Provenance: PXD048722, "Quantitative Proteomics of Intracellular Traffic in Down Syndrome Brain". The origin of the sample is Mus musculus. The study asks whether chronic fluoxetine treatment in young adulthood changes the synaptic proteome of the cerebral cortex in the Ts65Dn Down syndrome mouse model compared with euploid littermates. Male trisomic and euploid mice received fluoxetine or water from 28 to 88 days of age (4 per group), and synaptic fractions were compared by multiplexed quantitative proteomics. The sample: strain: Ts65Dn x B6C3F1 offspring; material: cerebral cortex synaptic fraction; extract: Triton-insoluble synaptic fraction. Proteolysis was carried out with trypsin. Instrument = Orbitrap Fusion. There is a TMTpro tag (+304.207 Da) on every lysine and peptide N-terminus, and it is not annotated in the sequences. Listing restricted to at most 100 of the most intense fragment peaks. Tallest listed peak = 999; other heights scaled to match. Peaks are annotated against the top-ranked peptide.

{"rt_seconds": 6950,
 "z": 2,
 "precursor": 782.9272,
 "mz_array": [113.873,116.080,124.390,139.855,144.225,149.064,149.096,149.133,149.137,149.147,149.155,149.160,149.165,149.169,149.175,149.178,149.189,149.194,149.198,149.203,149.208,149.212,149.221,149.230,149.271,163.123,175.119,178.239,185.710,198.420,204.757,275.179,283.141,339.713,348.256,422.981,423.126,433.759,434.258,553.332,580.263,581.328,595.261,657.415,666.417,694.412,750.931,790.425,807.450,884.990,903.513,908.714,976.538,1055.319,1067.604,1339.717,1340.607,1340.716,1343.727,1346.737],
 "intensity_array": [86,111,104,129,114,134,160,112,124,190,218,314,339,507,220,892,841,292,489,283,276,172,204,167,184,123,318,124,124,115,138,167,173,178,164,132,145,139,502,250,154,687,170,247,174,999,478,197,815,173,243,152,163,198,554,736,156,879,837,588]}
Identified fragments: 175.119 [y1 +R]; 434.258 [b1 +E]; 581.328 [b2 +F]; 694.412 [b3 +L]; 976.538 [b6 +PQG]; 807.450 [y8-CH4SO]; 1067.604 [y10-CH4SO]; 553.332 [a2]; 666.417 [a3]; 750.931 [prec-CH4SO++]
Suggested sequence: EFLPQGPVAM(ox)R [99%]
Modifications: oxidation on M10; Theoretical neutral mass: 1563.8404 Da; Error: -0.3 ppm; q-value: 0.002; Source protein: Methylglutaconyl-CoA hydratase, mitochondrial (Auh, Q9JLZ3); Precursor neutral mass: 1563.840 Da; Residues whose order the peaks leave open: P4-G6, P7-M10